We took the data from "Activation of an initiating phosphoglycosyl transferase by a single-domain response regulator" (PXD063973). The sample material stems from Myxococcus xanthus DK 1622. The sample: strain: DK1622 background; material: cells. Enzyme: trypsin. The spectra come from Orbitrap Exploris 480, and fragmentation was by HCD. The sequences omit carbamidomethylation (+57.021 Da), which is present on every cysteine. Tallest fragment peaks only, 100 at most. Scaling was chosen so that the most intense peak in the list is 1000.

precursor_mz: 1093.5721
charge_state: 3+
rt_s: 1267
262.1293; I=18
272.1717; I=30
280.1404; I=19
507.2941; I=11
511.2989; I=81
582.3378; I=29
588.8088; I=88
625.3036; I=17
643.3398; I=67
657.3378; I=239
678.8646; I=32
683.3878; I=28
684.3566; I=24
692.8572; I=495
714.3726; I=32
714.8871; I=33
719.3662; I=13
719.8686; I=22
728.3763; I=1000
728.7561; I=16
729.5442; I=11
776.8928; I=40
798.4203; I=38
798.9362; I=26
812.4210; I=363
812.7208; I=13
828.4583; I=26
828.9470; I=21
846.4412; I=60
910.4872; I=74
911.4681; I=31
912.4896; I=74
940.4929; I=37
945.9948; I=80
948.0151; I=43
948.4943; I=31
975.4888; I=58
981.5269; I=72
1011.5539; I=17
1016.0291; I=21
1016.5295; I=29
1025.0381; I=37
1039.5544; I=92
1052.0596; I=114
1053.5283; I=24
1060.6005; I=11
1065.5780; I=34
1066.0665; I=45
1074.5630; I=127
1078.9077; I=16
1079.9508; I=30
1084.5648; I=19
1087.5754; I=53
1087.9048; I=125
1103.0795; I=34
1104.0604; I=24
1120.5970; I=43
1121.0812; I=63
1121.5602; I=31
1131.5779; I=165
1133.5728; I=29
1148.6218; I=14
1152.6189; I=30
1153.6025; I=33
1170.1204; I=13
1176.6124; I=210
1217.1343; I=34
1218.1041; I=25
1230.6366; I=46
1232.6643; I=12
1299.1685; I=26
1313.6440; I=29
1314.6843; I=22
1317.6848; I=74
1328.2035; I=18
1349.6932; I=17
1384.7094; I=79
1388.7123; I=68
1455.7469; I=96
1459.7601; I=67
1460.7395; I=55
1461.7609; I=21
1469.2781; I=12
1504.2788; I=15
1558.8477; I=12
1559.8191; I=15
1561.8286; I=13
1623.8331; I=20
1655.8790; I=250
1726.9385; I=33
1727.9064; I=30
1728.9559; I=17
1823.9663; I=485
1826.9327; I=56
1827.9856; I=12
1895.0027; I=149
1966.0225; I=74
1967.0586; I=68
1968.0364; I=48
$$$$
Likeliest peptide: RGQGPETTIVHHAAPAPVAASVGVEYTAPAAPR
Conf.: very strong, 99%
Chemical formula: C144H228N44O44
Explained intensity: 84%
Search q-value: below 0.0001
Residues whose order the peaks leave open: G2-Q3, G4-E6, T7-I9, P29-A31, P32-R33
Labelled peaks: {"y2+": 272.1717, "internal-HAA": 280.1404, "internal-PAPVAA": 507.2941, "y5+": 511.2989, "y6+": 582.3378, "b11++": 588.8088, "b6+": 625.3036, "b12++": 657.3378, "y7+": 683.3878, "b13-NH3++": 684.3566, "b13++": 692.8572, "b14-H2O++": 719.3662, "b14-NH3++": 719.8686, "b14++": 728.3763, "b15++": 776.8928, "b16++": 812.4210, "y8+": 846.4412, "b18++": 910.4872, "y19++": 912.4896, "b9+": 940.4929, "b19++": 945.9948, "y20++": 948.0151, "y9+": 975.4888, "b20++": 981.5269, "a10+": 1011.5539, "b21-H2O++": 1016.0291, "b21-NH3++": 1016.5295, "b21++": 1025.0381, "b10+": 1039.5544, "y22++": 1052.0596, "b22-H2O++": 1065.5780, "b22-NH3++": 1066.0665, "y10+": 1074.5630, "precursor-H2O+++": 1087.5754, "precursor-NH3+++": 1087.9048, "b23++": 1103.0795, "y23++": 1120.5970, "y11+": 1131.5779, "a11+": 1148.6218, "b24++": 1152.6189, "y24++": 1170.1204, "b11+": 1176.6124, "b25++": 1217.1343, "y12+": 1230.6366, "y13+": 1317.6848, "b13+": 1384.7094, "y14+": 1388.7123, "b14+": 1455.7469, "y15+": 1459.7601, "y30-NH3++": 1460.7395, "y30++": 1469.2781, "b31++": 1504.2788, "y16+": 1558.8477, "y32++": 1561.8286, "b16+": 1623.8331, "y17+": 1655.8790, "y18+": 1726.9385, "y19+": 1823.9663, "y20+": 1895.0027, "y21+": 1966.0225}